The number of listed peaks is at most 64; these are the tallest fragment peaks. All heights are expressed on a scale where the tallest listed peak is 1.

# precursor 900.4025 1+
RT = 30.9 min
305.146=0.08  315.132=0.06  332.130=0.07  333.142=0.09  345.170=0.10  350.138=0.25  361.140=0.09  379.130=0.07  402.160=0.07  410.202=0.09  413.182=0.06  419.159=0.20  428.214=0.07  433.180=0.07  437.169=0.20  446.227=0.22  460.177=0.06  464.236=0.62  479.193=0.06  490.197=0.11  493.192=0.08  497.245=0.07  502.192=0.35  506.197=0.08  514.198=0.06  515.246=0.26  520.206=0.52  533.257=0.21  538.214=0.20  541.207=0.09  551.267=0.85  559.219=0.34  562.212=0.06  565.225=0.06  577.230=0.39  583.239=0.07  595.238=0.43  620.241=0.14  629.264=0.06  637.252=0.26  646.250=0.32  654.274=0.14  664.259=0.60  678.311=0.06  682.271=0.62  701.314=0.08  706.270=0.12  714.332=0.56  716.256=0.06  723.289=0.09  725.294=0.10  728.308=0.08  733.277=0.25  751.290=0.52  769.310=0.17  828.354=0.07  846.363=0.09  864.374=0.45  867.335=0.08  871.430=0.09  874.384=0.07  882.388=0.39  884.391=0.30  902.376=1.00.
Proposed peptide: DAYSTGSSL
Posterior probability: 0.99
Runners-up: nothing close
Modified residues: none; Bond coverage: 7 of 8; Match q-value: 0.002; Order taken from the database: D1-A2
Assigned peaks:
  333.142 internal STGS
  350.138 b3
  419.159 b4-H2O
  437.169 b4
  446.227 y5-H2O
  464.236 y5
  520.206 b5-H2O
  533.257 y6-H2O
  538.214 b5
  551.267 y6
  577.230 b6-H2O
  595.238 b6
  654.274 a7
  664.259 b7-H2O
  682.271 b7
  714.332 y7
  751.290 b8-H2O
  769.310 b8
  882.388 prec-H2O

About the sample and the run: Species of origin: Homo sapiens. Recorded for this sample: material: pancreatic islets; clinical group: non-diabetic donor; treatment: none (untreated); extract: HLA class I-bound peptides (W6/32 immunoprecipitation). Undigested sample; no protease applied. The instrument in this experiment was timsTOF SCP.